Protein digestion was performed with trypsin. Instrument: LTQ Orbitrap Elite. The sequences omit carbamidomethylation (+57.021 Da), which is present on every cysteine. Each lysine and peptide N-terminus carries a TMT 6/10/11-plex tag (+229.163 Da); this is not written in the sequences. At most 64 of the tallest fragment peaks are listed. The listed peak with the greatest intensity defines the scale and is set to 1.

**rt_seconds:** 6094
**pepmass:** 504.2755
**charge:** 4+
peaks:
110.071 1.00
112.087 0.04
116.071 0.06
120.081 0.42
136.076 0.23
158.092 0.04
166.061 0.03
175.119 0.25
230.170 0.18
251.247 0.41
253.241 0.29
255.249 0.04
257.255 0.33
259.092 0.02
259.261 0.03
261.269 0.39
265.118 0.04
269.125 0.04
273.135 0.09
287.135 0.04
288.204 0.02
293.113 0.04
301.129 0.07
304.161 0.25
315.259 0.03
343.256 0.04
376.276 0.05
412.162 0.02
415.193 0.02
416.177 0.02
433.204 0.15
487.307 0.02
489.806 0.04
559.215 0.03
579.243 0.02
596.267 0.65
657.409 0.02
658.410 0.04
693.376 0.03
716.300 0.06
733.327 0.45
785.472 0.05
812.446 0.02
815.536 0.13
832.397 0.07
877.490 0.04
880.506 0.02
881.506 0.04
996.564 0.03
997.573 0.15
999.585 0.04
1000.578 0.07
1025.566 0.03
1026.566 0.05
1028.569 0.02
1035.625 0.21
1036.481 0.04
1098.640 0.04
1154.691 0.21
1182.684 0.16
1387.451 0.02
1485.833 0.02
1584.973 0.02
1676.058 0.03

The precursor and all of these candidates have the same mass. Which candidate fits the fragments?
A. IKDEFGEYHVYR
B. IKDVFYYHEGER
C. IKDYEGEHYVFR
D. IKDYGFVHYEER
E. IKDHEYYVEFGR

Select D (IKDYGFVHYEER).

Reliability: confident, 99%
What each peak is: 110.071 = Imm-H | 112.087 = Imm-R-NH3 | 120.081 = Imm-F | 136.076 = Imm-Y | 158.092 = y1-NH3 | 175.119 = y1 | 230.170 = whole tag | 259.092 = int. EE | 265.118 = int. YE-CO | 273.135 = int. HY-CO | 287.135 = y2-NH3 | 293.113 = int. YE | 301.129 = int. HY | 304.161 = y2 | 315.259 = a1 | 343.256 = b1 | 415.193 = y3-H2O | 416.177 = y3-NH3 | 433.204 = y3 | 489.806 = b4++ | 559.215 = int. HYEE | 579.243 = y4-NH3 | 596.267 = y4 | 693.376 = int. KDYG | 716.300 = y5-NH3 | 733.327 = y5 | 815.536 = b3 | 832.397 = y6 | 1035.625 = b5 | 1036.481 = y8 | 1154.691 = a6 | 1182.684 = b6